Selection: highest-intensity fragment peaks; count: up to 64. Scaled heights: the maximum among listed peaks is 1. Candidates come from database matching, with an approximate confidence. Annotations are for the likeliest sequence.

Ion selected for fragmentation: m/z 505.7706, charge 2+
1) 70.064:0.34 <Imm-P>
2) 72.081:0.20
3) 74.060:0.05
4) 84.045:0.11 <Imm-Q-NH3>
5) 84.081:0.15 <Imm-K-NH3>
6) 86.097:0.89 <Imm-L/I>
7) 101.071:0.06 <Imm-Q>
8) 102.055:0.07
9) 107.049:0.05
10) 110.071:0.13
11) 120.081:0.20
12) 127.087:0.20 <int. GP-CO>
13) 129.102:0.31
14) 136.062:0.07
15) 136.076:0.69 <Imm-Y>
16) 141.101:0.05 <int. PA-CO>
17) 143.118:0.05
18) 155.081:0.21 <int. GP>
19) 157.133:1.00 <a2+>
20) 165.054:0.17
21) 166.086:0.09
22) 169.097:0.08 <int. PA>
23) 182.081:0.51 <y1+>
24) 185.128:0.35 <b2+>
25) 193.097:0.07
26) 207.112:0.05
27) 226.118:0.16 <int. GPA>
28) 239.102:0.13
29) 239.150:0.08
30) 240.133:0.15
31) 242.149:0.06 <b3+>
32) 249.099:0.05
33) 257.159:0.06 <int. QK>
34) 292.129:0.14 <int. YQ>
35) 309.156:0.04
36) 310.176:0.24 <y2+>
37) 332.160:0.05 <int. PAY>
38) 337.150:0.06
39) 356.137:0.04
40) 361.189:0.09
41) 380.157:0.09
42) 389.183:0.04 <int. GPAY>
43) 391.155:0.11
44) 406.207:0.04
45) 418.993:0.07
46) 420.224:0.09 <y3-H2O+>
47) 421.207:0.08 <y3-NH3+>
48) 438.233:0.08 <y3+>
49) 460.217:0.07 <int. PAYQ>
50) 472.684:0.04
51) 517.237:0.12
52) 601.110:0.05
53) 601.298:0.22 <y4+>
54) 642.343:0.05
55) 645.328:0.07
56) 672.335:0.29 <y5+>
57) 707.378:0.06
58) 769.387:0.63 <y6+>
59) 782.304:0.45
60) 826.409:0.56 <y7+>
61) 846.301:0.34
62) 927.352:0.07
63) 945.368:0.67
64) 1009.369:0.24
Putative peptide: ALGPAYQKY (99%)
Molecular formula: C48H71N11O13 | Share of listed intensity explained: 61% | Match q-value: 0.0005 | From protein: Very long chain fatty acid elongase 7 (ELOVL7, A1L3X0) | Organism: Homo sapiens

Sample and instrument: Organism of origin: Homo sapiens. Sample details: extract: MHC class I immunoprecipitated peptides. The peptides went into the measurement without being digested by a protease. MS instrument: orbitrap.